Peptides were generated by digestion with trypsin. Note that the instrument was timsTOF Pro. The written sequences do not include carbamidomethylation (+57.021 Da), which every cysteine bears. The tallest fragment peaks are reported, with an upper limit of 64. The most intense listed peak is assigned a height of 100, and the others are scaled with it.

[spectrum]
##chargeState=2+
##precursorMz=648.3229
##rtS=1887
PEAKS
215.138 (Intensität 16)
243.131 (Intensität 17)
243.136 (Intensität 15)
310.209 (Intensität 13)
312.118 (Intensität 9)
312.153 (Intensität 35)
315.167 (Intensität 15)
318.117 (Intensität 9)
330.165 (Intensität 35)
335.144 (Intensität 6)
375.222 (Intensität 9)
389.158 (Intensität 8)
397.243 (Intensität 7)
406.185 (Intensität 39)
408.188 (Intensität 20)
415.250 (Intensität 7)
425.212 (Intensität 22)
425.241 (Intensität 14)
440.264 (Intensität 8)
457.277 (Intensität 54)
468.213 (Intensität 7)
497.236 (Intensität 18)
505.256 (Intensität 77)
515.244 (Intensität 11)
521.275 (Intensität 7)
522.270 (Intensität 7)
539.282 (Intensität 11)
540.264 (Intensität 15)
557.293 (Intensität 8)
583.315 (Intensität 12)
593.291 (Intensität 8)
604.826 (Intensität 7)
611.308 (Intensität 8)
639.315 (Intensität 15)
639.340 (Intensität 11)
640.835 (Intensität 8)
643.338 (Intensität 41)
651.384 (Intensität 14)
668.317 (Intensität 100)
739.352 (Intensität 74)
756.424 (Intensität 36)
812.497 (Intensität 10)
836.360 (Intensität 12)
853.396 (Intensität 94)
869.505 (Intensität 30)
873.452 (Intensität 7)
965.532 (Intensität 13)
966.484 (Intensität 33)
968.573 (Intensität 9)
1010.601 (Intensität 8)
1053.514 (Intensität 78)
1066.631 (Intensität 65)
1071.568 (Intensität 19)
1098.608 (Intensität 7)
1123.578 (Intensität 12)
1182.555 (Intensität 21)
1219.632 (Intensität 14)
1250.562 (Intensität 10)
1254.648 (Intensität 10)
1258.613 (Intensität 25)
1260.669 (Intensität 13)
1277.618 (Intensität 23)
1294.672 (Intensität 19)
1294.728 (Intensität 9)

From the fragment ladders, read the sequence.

For precursor m/z 648.3229 and charge 2+: neutral mass 1294.631 Da.

y series, C-terminal residue first, counted from water plus a proton (19.018):
y2 335.144: +316.126 = possibly C(+57.02) + R (order not shown)
y3 406.185: +71.041 = A
y4 505.256: +99.071 = V
y5 668.317: +163.061 = Y
y6 739.352: +71.035 = A
y7 853.396: +114.044 = N
y8 966.484: +113.088 = L/I
y9 1053.514: +87.030 = S
y10 1182.555: +129.041 = E
Whole peptide (MH+) minus the last y ion: 113.08 = L/I

b ladder, read from the N-terminal end, beginning with a proton (1.007):
b2 243.136: +242.129 = possibly E + L/I, or K + N (order not shown)
b3 330.165: +87.029 = S
b5 557.293: +227.128 = possibly A + R, or L/I + N, or Q + V (order not shown)

Together the steps give LESLNAYVA[316.126], with each open stretch written as its mass. Mass does not tell L from I, so L stands for either.

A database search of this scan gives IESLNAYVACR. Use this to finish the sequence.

C(cam)R weighs 316.132, for the gap of 316.126.
The whole peptide comes to 1294.634 Da, against 1294.631 measured.

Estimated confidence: confident, 99%
Marked peaks: a2+ 215.138, b2+ 243.136, b3-H2O+ 312.153, SLN internal 315.167, b3+ 330.165, y2+ 335.144, y3-NH3+ 389.158, y3+ 406.185, b4-H2O+ 425.241, y4+ 505.256, b5-H2O+ 539.282, b5-NH3+ 540.264, b5+ 557.293, b6-NH3+ 611.308, prec-H2O++ 639.315, y5+ 668.317, y6+ 739.352, y7-NH3+ 836.360, y7+ 853.396, y8+ 966.484, y9+ 1053.514, y10+ 1182.555
Likely also present: NNPVLIGEPGVGK, 2+, precursor 647.36. Ions: b4+ 425.212, y5+ 457.277, y7+ 643.338, b6+ 651.384, y8+ 756.424, y9+ 869.505, y10+ 968.573